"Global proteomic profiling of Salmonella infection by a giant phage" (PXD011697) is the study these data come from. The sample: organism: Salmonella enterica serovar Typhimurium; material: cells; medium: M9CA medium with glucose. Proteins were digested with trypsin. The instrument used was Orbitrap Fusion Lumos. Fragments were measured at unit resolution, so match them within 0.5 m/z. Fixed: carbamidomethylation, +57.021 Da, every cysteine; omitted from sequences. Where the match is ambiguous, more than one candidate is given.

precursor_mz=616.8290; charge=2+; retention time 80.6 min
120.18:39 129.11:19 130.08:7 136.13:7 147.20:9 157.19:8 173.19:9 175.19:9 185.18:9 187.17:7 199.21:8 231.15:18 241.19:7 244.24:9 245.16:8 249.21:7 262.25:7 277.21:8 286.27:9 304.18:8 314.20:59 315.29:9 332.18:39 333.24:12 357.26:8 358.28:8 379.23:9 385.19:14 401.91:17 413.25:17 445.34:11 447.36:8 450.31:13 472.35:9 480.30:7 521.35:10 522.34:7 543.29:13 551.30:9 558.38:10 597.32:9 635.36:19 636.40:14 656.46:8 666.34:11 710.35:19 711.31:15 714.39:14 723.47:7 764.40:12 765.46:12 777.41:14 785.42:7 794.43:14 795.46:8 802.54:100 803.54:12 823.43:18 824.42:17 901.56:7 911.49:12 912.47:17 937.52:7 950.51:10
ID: DDTVPFLNALK (confident)
PTMs: none; Mass error: -1.1 ppm; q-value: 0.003
Identified fragments: imm(F) = 120.18; y1-H2O = 129.11; y1 = 147.20; b2 = 231.15; a3 = 304.18; b3-H2O = 314.20; b3 = 332.18; y7++ = 401.91; b4-H2O = 413.25; y4 = 445.34; y5 = 558.38; y7-NH3 = 785.42; y7 = 802.54; y7 iso1 = 803.54; y8 = 901.56